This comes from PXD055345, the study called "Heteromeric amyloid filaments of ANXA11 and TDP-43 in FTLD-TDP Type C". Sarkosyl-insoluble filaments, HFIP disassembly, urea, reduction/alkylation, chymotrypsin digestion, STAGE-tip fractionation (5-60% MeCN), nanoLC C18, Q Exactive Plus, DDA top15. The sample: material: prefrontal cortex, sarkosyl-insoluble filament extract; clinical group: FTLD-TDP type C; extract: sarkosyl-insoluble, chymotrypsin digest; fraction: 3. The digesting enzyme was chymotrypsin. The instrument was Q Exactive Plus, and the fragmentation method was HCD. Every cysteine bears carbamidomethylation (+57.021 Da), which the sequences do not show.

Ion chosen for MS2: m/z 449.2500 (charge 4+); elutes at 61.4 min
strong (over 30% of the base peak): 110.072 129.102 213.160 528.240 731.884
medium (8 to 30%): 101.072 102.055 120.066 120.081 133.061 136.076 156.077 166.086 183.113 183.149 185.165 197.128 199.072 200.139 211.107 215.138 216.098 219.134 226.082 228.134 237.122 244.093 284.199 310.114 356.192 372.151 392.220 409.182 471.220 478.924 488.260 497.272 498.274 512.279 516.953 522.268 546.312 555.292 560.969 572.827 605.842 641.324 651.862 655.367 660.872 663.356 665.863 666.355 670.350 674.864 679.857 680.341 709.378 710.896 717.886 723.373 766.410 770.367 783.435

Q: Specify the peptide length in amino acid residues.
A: 16 residues.

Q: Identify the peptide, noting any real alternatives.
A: LNEQVKAIKELGDHVT
Est. probability: 99%

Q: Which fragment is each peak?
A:
- H immonium, 110.072
- y5, 528.240
- y1, 120.066
- b7, 783.435
- y15³⁺, 560.969
- y9-H2O²⁺, 497.272
- y1-H2O, 102.055
- b2, 228.134
- y7, 770.367
- int(GDH), 310.114
- y6, 641.324
- int(NEQ), 372.151
- int(GDHV), 409.182
- y2, 219.134
- b13-H2O²⁺, 710.896
- a2, 200.139
- y4, 471.220
- Q immonium, 101.072
- b7²⁺, 392.220
- b2-NH3, 211.107
- y11²⁺, 605.842
- b7-NH3, 766.410
- y3, 356.192

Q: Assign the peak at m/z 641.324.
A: mz=641.324; ion=y6; description=the last 6 residues (LGDHVT), charge 1+

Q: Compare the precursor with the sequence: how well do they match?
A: Taking 449.2494 as the calculated m/z, the error equals +1.4 ppm.